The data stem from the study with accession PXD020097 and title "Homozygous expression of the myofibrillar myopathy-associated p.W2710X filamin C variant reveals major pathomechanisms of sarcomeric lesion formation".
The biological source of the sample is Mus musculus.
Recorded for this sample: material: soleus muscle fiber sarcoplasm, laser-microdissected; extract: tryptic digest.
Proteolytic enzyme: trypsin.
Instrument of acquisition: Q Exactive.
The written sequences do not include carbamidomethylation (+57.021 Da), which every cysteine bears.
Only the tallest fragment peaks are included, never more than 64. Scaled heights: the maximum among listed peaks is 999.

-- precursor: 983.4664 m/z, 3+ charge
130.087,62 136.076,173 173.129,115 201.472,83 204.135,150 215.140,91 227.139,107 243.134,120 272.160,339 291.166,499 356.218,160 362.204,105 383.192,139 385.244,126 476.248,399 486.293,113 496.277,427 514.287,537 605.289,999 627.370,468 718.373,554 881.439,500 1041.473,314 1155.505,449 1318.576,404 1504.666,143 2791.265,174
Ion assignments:
- y1-NH3, 130.087
- imm Y, 136.076
- y2, 204.135
- internal-LE-CO, 215.140
- internal-LE, 243.134
- b3, 272.160
- y3, 291.166
- internal-ILE, 356.218
- y4, 362.204
- b4, 385.244
- y5, 476.248
- a5, 486.293
- b5-H2O, 496.277
- b5, 514.287
- y6, 605.289
- b6, 627.370
- y7, 718.373
- y8, 881.439
- y9, 1041.473
- y10, 1155.505
- y11, 1318.576
Plausible peptides:
#1 SAILEILSSTVEDSGQYNCYIENASGK (99%)
Error: +0.6 ppm
Intensity explained: 90%
Protein match: Titin (Ttn, A2ASS6)
Taxon: Mus musculus